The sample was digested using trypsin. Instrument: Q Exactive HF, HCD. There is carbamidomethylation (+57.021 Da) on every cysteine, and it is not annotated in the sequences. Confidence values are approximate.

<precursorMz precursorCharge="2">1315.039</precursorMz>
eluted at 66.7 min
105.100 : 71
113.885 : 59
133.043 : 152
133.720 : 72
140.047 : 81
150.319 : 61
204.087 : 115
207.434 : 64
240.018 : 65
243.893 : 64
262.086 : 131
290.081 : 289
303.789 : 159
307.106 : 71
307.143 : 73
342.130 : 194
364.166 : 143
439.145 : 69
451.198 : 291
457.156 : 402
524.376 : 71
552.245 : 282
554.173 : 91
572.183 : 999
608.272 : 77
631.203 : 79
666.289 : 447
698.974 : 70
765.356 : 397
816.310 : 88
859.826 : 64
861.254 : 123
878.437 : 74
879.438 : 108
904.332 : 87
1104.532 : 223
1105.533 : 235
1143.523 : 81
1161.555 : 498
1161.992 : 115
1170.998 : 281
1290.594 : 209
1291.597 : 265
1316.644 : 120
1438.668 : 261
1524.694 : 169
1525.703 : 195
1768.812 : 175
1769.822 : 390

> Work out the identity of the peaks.
572.183 int. PDEDD | 1161.555 y11 | 666.289 y6 | 457.156 int. PDED | 765.356 y7 | 451.198 y4 | 290.081 b2 | 552.245 y5 | 1291.597 y12 isotope | 1105.533 y10 isotope | 1104.532 y10 | 1290.594 y12 | 1525.703 y14 isotope | 342.130 int. EPD | 1768.812 y16 | 1524.694 y14 | 133.043 a1 | 364.166 y3 | 262.086 a2 | 861.254 b7 | 1161.992 y21-17^2+ | 631.203 b5 | 608.272 int. PFSFE | 878.437 y8 | 307.143 y2

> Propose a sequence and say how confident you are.
- CEPDEDDPFSFEGPEIVNTSGCK | 0.99

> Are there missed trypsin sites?
None.

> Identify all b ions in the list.
b2, b5 and b7.

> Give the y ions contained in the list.
y2, y3, y4, y5, y6, y7, y8, y10, y11, y12, y14 and y16.

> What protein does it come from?
Nucleosome assembly protein 1-like 1 (LOC116308635, A0A6P8J4J7, Actinia tenebrosa), residues 260 to 282.